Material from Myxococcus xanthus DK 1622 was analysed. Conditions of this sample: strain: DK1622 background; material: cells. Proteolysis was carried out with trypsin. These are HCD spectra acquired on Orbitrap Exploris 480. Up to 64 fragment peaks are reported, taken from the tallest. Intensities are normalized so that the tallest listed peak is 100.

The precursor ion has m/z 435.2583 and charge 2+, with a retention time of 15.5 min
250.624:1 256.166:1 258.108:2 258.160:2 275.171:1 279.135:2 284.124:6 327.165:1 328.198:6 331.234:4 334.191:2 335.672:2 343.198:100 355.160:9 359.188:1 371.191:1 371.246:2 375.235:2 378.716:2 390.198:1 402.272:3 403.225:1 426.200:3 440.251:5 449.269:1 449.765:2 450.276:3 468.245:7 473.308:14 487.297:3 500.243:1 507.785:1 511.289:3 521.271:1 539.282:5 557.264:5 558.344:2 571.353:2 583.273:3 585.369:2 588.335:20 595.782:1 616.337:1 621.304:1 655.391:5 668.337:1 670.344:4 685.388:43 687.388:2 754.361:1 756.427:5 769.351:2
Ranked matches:
1) LAPDAALAK: 0.99
Modifications: none
Calculated monoisotopic mass: 868.5018 Da
Error: +0.3 ppm
Intensity explained: 77%
Backbone bonds with an ion: 6 of 8
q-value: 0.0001
From protein: Non-haem dioxygenase N-terminal domain-containing protein (MXAN_7307, Q1CW03)
Position in protein: 271-279
Species: Myxococcus xanthus
Observed mass: 868.502 Da
Matched peaks:
256.17	AAL internal
258.11	DAA internal
284.12	APD internal
331.23	y3
334.19	y7-H2O++
343.20	y7++
355.16	APDA internal
371.19	DAAL internal
378.72	y8++
402.27	y4
440.25	a5
468.25	b5
473.31	y5
511.29	a6
521.27	b6-H2O
539.28	b6
588.34	y6
685.39	y7
756.43	y8